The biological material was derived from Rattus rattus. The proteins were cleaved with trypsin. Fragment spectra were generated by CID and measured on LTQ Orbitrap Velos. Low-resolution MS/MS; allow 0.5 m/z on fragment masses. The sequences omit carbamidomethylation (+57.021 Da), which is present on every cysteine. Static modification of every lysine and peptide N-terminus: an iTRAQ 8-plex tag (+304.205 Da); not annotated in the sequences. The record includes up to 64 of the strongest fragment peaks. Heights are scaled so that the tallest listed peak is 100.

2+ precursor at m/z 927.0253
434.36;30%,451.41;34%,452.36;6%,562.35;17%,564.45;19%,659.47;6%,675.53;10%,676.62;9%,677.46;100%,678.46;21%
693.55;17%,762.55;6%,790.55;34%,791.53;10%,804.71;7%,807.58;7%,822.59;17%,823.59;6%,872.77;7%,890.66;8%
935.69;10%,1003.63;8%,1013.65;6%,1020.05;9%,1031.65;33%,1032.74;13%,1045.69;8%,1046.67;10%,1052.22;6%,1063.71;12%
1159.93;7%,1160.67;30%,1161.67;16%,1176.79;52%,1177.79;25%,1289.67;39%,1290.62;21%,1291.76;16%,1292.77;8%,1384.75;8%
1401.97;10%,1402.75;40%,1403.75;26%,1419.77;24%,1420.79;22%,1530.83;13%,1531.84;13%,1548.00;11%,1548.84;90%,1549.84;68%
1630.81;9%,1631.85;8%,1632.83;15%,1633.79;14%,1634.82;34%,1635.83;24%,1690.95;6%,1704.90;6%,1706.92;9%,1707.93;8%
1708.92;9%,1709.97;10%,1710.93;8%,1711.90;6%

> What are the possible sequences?
EQDLQLEELK (99%)

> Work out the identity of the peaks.
451.41 is y1, 564.45 is y2, 693.55 is y3, 822.59 is y4, 935.69 is y5, 1063.71 is y6, 1176.79 is y7, 1291.76 is y8, 1419.77 is y9, 434.36 is b1, 562.35 is b2, 677.46 is b3, 790.55 is b4, 1031.65 is b6, 1160.67 is b7, 1289.67 is b8, 1402.75 is b9, 675.53 is y3-H2O, 1045.69 is y6-H2O, 1046.67 is y6-NH3, 659.47 is b3-H2O, 1013.65 is b6-H2O, 1384.75 is b9-H2O, 762.55 is a4, 890.66 is a5, 1003.63 is a6, 452.36 is y1 isotope, 678.46 is b3 isotope, 791.53 is b4 isotope, 823.59 is y4 isotope, 1032.74 is b6 isotope, 1161.67 is b7 isotope, 1177.79 is y7 isotope, 1290.62 is b8 isotope, 1292.77 is y8 isotope, 1403.75 is b9 isotope, 1420.79 is y9 isotope

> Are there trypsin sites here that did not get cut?
Missed cleavages: none.